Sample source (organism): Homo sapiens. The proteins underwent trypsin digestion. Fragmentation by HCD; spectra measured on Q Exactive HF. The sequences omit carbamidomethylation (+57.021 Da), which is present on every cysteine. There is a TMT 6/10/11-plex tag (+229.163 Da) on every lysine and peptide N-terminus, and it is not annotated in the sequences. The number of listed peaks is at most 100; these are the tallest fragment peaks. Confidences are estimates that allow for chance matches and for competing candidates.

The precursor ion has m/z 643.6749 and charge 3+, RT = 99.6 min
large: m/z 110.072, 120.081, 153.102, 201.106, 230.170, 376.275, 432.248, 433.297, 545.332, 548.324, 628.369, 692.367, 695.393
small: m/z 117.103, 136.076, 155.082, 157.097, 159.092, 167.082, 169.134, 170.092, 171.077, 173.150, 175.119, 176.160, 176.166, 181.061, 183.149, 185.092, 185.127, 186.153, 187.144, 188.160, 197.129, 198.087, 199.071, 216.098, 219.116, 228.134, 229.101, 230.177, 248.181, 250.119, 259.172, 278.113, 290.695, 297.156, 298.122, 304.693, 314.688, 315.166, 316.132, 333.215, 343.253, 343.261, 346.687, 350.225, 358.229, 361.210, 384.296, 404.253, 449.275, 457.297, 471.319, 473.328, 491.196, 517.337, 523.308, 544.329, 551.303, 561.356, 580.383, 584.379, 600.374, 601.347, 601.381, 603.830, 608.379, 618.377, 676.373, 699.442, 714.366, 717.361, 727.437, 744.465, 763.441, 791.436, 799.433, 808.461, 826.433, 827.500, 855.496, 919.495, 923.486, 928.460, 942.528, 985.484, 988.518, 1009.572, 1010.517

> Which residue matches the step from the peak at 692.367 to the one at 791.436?
The residue matching the gap of 99.069 is valine (V), residue mass 99.068.

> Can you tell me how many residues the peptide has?
Peptide length = 13 residues.

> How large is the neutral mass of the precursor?
Evaluating 3 × (m/z − 1.00728) gives 1928.003 Da.

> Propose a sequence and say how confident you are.
  MAIM(ox)VQSPMFDGK | almost certain

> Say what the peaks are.
imm. F 120.081; int(SP-CO) 157.097; int(SP-H2O) 167.082; int(SP) 185.092; int(AI) 185.127; int(QS-H2O) 198.087; int(PM-CO) 201.106; int(QS) 216.098; int(VQ) 228.134; int(PM) 229.101; intact tag 230.170; int(VQS-H2O) 297.156; int(SPM-H2O) 298.122; int(VQS) 315.166; int(SPM) 316.132; a1 333.215; b1 361.210; y1 376.275; a2 404.253; b2 432.248; y2 433.297; int(PMFD) 491.196; a3 517.337; b3 545.332; y3 548.324; b4-CH4SO 628.369; b4 692.367; y4 695.393; b5-CH4SO 727.437; a5 763.441; b5 791.436; y5 826.433; b6-CH4SO 855.496; b6 919.495; y6 923.486; b7-CH4SO 942.528; b7-H2O 988.518; y7 1010.517

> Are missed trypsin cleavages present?
The peptide contains none.

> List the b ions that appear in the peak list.
b1, b2, b3, b4, b5 and b6.

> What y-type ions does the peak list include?
y1, y2, y3, y4, y5, y6 and y7.